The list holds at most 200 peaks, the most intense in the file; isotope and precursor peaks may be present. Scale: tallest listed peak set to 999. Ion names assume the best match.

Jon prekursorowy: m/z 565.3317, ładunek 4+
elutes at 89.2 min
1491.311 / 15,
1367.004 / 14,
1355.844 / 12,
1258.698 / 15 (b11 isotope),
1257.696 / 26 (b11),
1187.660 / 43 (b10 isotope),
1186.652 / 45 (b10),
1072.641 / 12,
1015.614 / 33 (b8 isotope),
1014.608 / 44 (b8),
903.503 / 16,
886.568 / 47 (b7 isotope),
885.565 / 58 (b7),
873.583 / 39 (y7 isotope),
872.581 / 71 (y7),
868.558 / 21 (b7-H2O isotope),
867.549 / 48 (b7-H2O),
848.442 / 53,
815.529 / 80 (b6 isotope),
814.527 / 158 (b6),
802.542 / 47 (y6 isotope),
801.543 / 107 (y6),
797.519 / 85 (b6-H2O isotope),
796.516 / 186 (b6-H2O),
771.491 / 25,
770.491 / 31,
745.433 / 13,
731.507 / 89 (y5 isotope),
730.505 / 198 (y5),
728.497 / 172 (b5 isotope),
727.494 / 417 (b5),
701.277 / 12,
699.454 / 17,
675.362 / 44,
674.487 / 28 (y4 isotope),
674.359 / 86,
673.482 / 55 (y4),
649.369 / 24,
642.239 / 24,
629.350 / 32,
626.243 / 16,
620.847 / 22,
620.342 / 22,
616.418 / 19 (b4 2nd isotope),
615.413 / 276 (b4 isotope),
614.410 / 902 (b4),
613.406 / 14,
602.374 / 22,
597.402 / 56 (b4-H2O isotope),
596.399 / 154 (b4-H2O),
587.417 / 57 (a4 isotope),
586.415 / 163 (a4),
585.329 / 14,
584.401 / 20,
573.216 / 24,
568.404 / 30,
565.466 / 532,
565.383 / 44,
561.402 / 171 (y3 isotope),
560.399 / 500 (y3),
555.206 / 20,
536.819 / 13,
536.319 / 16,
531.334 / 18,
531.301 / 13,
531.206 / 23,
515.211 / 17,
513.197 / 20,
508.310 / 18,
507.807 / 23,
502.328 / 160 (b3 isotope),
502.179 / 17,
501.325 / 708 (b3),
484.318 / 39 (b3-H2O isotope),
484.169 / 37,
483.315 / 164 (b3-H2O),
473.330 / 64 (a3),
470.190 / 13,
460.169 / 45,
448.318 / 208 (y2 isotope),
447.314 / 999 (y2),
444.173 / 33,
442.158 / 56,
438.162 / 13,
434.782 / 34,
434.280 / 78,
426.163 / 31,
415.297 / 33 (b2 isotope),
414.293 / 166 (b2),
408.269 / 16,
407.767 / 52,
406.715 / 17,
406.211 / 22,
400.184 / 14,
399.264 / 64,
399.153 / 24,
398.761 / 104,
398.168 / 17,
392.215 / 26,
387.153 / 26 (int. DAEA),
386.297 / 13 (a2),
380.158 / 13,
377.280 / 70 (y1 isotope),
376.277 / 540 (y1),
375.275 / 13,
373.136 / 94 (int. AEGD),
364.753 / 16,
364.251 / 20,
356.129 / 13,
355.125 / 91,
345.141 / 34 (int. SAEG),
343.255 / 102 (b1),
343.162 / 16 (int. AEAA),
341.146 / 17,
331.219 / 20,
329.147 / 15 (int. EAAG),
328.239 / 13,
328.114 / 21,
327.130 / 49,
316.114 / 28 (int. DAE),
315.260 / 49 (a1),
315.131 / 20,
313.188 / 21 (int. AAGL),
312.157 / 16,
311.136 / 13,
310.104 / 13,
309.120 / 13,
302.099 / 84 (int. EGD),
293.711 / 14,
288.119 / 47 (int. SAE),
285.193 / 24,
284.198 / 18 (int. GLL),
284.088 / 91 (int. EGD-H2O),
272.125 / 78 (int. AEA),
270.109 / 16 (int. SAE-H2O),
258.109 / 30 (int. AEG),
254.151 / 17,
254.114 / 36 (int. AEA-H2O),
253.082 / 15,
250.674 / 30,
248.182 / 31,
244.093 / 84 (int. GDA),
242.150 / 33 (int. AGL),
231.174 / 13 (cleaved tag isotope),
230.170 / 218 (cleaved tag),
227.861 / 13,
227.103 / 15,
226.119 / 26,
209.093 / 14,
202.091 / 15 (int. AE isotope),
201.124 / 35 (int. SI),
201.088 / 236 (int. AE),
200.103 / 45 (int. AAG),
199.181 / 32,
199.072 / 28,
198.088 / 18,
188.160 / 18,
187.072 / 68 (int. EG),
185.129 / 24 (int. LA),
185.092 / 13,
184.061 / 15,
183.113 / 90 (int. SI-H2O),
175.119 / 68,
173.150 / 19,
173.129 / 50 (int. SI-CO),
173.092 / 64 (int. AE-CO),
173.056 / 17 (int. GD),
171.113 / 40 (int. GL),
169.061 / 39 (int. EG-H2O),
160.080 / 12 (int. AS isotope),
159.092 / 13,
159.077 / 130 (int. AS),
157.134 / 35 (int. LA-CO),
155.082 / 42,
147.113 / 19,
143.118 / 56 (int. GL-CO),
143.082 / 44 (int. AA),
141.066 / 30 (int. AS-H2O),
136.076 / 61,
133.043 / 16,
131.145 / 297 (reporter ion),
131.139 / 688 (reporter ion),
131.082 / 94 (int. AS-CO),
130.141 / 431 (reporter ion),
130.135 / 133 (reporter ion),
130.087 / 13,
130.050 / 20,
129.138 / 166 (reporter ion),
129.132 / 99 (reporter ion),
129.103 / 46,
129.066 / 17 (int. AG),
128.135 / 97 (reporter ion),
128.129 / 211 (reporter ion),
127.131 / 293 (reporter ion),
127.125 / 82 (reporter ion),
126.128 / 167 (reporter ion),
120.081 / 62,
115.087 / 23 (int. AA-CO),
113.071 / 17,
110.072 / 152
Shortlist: {"(+229.16)-LASIISAEGDAEAAGLLAK(+229.16)": "confident, 99%"}
Mods: a TMT 6/10/11-plex tag on the N-terminus and a TMT 6/10/11-plex tag on K19
Calculated monoisotopic mass: 2257.2935 Da
Mass error: +1.9 ppm
Share of listed intensity explained: 79%
Backbone bonds with an ion: 17 of 18
Source protein: Prohibitin 1 (Phb1, P24156)
Position in protein: 208-226
Measured neutral mass: 2257.298 Da
Residues the ladder does not order: G9-D10

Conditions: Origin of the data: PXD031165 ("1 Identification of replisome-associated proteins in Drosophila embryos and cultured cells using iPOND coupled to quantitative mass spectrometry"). The specimen is from Drosophila melanogaster. Experimental condition: extract: iPOND streptavidin pull-down of EdU-labelled nascent chromatin; multiplexed conditions: EdU pulse and thymidine chase replicates. Digestion of the proteins employed trypsin. Note that fragmentation was by HCD.